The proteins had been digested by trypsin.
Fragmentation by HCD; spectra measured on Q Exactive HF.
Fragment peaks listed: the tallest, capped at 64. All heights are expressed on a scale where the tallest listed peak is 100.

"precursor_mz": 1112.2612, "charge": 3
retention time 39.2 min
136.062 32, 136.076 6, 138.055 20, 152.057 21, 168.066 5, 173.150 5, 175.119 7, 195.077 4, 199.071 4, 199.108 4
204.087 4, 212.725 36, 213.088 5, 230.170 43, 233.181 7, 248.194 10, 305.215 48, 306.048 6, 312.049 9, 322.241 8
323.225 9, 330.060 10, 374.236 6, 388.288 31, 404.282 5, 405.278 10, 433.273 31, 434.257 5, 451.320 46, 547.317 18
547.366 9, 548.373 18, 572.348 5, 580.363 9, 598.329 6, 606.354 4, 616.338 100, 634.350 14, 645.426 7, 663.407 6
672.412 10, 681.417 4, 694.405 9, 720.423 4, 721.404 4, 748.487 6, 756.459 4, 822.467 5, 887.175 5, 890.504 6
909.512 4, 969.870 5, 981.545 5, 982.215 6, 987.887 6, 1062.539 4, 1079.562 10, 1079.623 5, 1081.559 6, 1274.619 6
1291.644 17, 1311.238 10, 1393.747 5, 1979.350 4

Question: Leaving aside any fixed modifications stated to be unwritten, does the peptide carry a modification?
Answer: Yes, the peptide bears a TMTpro tag on the N-terminus, phosphorylation on S3, a TMTpro tag on K9, a TMTpro tag on K10 and a TMTpro tag on K18.

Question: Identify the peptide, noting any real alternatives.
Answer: (+304.21)-QNS(+79.97)PPVGDK(+304.21)K(+304.21)PDQEQNEK(+304.21)
P(correct): 99%

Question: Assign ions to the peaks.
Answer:
  305.215 intact tag
  405.278 a1
  433.273 b1
  451.320 y1
  547.317 b2
  580.363 y2
  616.338 b3-H3PO4
  694.405 y3
  822.467 y4
  909.512 b6-H3PO4
  1062.539 y6-NH3
  1079.562 y6
  1081.559 b8-H3PO4
  1274.619 y8-NH3
  1291.644 y8
  1311.238 y15++
  1393.747 b17-H3PO4++

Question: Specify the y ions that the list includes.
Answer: y1, y2, y3, y4, y6, y8 and y15.